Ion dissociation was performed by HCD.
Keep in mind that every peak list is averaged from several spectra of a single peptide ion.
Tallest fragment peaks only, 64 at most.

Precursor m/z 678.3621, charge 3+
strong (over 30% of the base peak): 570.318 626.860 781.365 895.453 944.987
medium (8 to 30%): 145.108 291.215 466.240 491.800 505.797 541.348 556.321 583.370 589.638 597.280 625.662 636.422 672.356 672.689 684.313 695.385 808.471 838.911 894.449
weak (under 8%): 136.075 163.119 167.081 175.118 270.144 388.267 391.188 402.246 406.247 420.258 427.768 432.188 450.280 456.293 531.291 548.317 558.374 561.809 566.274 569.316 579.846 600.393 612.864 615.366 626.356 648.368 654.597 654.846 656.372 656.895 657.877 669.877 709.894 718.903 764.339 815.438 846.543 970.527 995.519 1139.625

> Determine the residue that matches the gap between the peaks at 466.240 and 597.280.
For a gap of 131.040, the match is methionine (M), with residue mass 131.040.

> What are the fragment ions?
136.08 [imm(Y)] | 145.11 [tag ion] | 175.12 [y1] | 391.19 [y6(2+)] | 406.25 [b6(2+)] | 466.24 [y3] | 505.80 [b8(2+)] | 561.81 [b9-NH3(2+)] | 570.32 [b9(2+)] | 583.37 [b4-NH3] | 597.28 [y4] | 600.39 [b4] | 626.86 [b10(2+)] | 672.36 [p-H2O(3+)] | 672.69 [p-NH3(3+)] | 684.31 [y5] | 709.89 [b12-H2O(2+)] | 718.90 [b12(2+)] | 764.34 [y6-NH3] | 781.37 [y6] | 838.91 [y14(2+)] | 894.45 [y7] | 895.45 [y15(2+)] | 1139.63 [b9]

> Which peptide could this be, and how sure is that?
{"(itraq4)-VLSRPNAQELPSMYQR": "99%"}